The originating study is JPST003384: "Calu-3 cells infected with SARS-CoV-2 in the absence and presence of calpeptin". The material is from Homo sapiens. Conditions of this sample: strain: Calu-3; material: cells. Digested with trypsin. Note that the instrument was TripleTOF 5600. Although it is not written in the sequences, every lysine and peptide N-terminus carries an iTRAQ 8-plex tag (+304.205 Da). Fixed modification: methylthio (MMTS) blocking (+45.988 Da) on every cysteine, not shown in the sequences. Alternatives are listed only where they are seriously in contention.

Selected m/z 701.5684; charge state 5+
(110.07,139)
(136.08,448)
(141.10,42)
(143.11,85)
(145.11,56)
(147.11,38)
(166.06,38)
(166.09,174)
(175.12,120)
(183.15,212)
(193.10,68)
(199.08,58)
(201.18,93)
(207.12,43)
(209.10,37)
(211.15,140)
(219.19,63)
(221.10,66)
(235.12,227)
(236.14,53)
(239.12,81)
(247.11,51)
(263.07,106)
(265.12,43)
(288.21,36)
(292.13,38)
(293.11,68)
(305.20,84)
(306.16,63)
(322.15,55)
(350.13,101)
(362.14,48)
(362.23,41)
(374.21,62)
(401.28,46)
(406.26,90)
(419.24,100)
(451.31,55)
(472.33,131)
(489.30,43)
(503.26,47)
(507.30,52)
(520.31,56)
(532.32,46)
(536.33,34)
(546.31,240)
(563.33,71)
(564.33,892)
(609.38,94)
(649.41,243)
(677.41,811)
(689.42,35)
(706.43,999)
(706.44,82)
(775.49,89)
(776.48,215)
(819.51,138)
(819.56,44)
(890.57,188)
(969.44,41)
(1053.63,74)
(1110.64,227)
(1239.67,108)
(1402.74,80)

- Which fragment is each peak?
  immonium H at 110.07, immonium Y at 136.08, y1+ at 175.12, internal-HA at 209.10, y2+ at 288.21, internal-YE at 293.11, y5++ at 305.20, internal-PHA at 306.16, internal-YEG at 350.13, internal-PIY at 374.21, y3+ at 401.28, b1+ at 406.26, internal-ALPH at 419.24, y4+ at 472.33, b2-H2O+ at 489.30, b2+ at 507.30, internal-PHAIL at 532.32, a3+ at 536.33, b3-H2O+ at 546.31, b3+ at 564.33, y5+ at 609.38, a4+ at 649.41, b4+ at 677.41, y6-NH3+ at 689.42, y6+ at 706.43, b5+ at 776.48, y7+ at 819.51, y8+ at 890.57, y9+ at 1053.63, y10+ at 1110.64, y11+ at 1239.67, y12+ at 1402.74

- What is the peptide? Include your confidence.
  TTGIVM(ox)DSGDGVTHTVPIYEGYALPHAILR, firm, 98%

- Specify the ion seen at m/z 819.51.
  The ion observed at m/z 819.51 is y7+. It represents the last 7 residues (LPHAILR), charge 1+.